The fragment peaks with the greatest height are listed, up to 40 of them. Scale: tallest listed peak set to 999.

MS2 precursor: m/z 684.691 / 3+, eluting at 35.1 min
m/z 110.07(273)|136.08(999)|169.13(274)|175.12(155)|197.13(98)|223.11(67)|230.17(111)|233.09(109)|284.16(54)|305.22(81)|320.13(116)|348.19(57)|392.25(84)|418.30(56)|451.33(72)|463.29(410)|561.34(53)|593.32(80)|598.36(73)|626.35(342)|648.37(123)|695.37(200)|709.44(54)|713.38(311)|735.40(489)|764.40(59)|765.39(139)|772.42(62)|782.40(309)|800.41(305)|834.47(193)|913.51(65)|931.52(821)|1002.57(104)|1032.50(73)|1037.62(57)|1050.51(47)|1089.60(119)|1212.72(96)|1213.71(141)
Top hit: [+304.2071]-SAYSSYSAPVSSSLSVR, probability 0.99
Formula: C83[13C]7H143N21[15N]2O31
Calculated monoisotopic mass: 2051.0496 Da
Share of listed intensity explained: 80%
Backbone bonds with an ion: 13 of 16
Source protein: Neurofilament light polypeptide (Nefl, P08551)
Protein positions: 38-54
Protein's organism: Mus musculus
Precursor neutral mass: 2051.051 Da
Order taken from the database: S13-V16
Labelled peaks:
136.08 imm(Y)
931.52 y9
735.40 y7
463.29 b2
626.35 b3
713.38 b4
782.40 b5-18
800.41 b5
169.13 internal PV-28
695.37 b4-18
834.47 y8
175.12 y1
648.37 y6
1089.60 y11
1002.57 y10
197.13 internal PV
392.25 b1
305.22 tag ion
1032.50 b7-18
598.36 a3
913.51 y9-18
772.42 a5
284.16 internal PVS
561.34 y5
1050.51 b7

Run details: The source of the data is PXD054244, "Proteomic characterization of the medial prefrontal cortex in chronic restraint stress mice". Derived from Mus musculus. Experimental condition: material: medial prefrontal cortex. The proteins were cleaved with trypsin. Data were collected on Orbitrap Fusion Lumos.